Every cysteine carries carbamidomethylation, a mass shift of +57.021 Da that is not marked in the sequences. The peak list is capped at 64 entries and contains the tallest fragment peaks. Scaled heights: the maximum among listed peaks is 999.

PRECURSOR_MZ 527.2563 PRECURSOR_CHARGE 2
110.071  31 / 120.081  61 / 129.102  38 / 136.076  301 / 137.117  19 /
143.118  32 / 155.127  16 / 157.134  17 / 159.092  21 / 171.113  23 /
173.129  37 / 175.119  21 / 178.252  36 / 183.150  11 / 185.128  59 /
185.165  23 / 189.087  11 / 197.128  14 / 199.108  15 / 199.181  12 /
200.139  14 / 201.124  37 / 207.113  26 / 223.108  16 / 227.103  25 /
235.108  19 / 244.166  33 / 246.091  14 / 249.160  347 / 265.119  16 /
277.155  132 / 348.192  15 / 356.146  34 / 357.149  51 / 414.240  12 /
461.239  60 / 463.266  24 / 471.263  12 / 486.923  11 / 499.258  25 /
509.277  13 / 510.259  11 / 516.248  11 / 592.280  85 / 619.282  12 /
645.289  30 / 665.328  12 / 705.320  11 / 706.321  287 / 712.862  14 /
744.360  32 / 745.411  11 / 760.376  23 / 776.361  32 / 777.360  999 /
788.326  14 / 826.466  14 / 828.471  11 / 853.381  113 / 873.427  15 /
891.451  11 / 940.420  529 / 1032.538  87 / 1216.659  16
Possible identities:
1. LYANMFER(+10) | 99%
Intensity explained: 71%
Cleavages seen: 6 of 7
Protein match: Peptidyl-prolyl cis-trans isomerase FKBP4 (FKBP4, Q02790)
Neutral mass: 1052.498 Da
Residues whose order the peaks leave open: F6-E7
Labelled peaks:
185.13 → y1
461.24 → y3
592.28 → y4
706.32 → y5
777.36 → y6
940.42 → y7
277.16 → b2
348.19 → b3
249.16 → a2
207.11 → YA-CO internal
235.11 → YA internal
246.09 → NM internal
120.08 → immonium F
136.08 → immonium Y

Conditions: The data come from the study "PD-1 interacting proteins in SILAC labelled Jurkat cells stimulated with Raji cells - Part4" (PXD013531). Organism of origin: Homo sapiens. Sample details: strain: Jurkat T cells with heavy-labelled Raji B cells; material: PD-1-OST affinity-purified complexes from cell lysate; extract: Strep-Tactin affinity purification. Peptides were generated by digestion with trypsin. Instrument: Orbitrap Fusion Lumos. The peak lists were processed by MaxQuant, which moves fragments of known charge to their 1+ m/z.